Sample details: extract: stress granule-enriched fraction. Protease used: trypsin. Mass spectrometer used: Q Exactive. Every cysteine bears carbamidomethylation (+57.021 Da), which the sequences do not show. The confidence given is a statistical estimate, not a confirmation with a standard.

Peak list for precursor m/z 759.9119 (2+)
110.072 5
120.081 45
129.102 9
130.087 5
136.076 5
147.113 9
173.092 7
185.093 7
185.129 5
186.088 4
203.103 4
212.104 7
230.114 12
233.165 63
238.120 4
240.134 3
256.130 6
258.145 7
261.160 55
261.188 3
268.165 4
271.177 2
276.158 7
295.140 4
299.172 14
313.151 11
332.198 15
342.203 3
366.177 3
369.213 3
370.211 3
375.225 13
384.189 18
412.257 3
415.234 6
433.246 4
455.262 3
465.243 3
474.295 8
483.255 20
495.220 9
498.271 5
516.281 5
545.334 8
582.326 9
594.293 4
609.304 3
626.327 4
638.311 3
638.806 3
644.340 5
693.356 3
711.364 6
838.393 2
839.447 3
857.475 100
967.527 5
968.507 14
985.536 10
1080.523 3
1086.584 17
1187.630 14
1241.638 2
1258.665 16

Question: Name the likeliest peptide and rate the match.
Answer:
- FLATTQPSQAVVEK	0.99

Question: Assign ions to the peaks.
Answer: 120.081: immonium F, 129.102: y1-H2O, 130.087: y1-NH3, 147.113: y1, 173.092: internal AT, 185.093: internal PS, 185.129: internal LA, 203.103: internal TT, 212.104: internal TQ-H2O, 230.114: internal TQ, 233.165: a2, 258.145: y2-H2O, 261.160: b2, 276.158: y2, 295.140: internal QPS-H2O, 299.172: internal QAV, 313.151: internal QPS, 332.198: b3, 375.225: y3, 384.189: internal PSQA, 415.234: b4-H2O, 433.246: b4, 474.295: y4, 483.255: internal PSQAV, 516.281: b5-H2O, 545.334: y5, 582.326: internal PSQAVV, 644.340: b6-H2O, 857.475: y8, 967.527: y9-H2O, 968.507: y9-NH3, 985.536: y9, 1086.584: y10, 1187.630: y11, 1241.638: y12-NH3, 1258.665: y12

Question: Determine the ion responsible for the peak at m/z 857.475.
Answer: m/z 857.475: y8, the last 8 residues (PSQAVVEK), charge 1+.

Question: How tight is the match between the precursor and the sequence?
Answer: The calculated m/z is 759.9118, so the error is +0.2 ppm.

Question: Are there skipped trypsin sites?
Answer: There are none.

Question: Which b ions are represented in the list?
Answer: b2, b3 and b4.